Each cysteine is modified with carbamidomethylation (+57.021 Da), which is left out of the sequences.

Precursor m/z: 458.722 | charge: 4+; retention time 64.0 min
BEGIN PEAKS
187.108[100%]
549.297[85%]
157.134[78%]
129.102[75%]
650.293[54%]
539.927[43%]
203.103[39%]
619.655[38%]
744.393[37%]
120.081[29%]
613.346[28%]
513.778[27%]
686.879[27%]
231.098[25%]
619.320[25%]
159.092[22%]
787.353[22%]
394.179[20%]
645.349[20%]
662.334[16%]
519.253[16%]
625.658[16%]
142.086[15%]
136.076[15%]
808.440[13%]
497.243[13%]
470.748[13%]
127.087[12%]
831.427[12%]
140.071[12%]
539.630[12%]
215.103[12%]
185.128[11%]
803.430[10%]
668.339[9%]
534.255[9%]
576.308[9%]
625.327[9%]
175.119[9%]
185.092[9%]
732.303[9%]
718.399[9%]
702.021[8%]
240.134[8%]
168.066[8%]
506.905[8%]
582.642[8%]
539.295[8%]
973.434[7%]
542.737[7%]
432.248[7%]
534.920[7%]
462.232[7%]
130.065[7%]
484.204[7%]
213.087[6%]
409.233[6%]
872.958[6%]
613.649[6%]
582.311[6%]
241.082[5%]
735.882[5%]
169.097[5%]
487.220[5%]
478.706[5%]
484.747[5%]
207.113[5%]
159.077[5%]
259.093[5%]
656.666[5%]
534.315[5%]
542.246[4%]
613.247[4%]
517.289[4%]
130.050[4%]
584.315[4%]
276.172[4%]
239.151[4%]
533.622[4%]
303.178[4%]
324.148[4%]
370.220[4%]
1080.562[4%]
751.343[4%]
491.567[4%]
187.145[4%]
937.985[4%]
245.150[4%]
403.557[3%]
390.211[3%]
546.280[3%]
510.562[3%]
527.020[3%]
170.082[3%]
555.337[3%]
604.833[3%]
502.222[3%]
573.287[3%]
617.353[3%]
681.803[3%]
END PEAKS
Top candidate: DVVRNFQWHMERSQ (confidence 0.99)
Molecular formula: C79H118N26O23S | Theoretical neutral mass: 1830.8584 Da | Explained intensity: 29% | Backbone bonds with an ion: 9 of 13 | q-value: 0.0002 | Protein match: Longitudinals lacking protein-like isoform X1 (LOC113498135, A0A7E5VZW9) | Precursor neutral mass: 1830.859 Da | Residues the ladder does not order: D1-V2, F6-Q7, R12-Q14
Peak annotations: a2 = 187.108, y5 = 650.293, y12+++ = 539.927, immonium F = 120.081, immonium W = 159.092, y6 = 787.353, y6++ = 394.179, y4 = 519.253, b2 = 215.103, y11+++ = 506.905, y7 = 973.434, y8-NH3++ = 542.737, y7++ = 487.220, y7-NH3++ = 478.706, y8-H2O++ = 542.246, internal VRNF = 517.289, y1-NH3 = 130.050, b5 = 584.315, internal VRN = 370.220, y11-NH3++ = 751.343, y3 = 390.211, internal RNFQ = 546.280, y4-NH3 = 502.222, y10++ = 681.803

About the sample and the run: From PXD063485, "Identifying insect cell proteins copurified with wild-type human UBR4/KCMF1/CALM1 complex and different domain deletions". Organism(s): Trichoplusia ni. Experimental condition: strain: High Five cells; material: purified recombinant human UBR4/KCMF1/CALM1 complex with copurified insect proteins; extract: HisTrap affinity and size-exclusion purification. Proteolysis: Asp-N. The peptide ions were fragmented by HCD; the mass spectrometer was Orbitrap Exploris 480.